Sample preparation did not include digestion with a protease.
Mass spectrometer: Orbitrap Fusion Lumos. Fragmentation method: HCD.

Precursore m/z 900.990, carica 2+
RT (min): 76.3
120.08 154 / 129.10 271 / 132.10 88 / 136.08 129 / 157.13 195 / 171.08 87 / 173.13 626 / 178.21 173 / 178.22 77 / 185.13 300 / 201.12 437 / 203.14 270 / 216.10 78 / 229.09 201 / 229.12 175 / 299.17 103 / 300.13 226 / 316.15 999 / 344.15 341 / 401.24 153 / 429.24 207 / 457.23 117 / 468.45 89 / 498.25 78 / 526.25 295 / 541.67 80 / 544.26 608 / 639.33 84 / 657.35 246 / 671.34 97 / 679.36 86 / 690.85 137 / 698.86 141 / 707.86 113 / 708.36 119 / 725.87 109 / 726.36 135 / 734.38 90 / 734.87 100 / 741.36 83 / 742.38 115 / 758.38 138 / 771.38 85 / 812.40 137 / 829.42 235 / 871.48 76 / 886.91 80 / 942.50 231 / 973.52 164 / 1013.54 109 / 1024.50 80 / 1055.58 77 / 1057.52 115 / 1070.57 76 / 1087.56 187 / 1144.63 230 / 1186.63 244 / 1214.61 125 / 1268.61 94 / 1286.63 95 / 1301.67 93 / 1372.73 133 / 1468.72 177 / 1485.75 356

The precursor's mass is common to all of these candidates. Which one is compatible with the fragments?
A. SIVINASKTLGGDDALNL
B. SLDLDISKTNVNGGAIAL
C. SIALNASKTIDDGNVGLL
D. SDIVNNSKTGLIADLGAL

B; SLDLDISKTNVNGGAIAL. Totals of matched b and y ions: 2 for A, 15 for B, 4 for C and 4 for D.

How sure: confident, 99%
Annotation: y1 = 132.10, a2 = 173.13, y2-H2O = 185.13, b2 = 201.12, y2 = 203.14, int(TN) = 216.10, int(NGG) = 229.09, int(LD) = 229.12, int(GGAI) = 299.17, int(NGGA) = 300.13, b3 = 316.15, int(DLD) = 344.15, a4 = 401.24, b4 = 429.24, int(LDLD) = 457.23, b5-H2O = 526.25, b5 = 544.26, b6-H2O = 639.33, b6 = 657.35, b13(2+) = 679.36, b14-H2O(2+) = 698.86, b14(2+) = 707.86, b14(2+) iso1 = 708.36, b15-H2O(2+) = 734.38, b15-NH3(2+) = 734.87, b9 = 973.52, b10 = 1087.56, y12 = 1144.63, b11 = 1186.63, y14 = 1372.73, b15-NH3 = 1468.72, b15 = 1485.75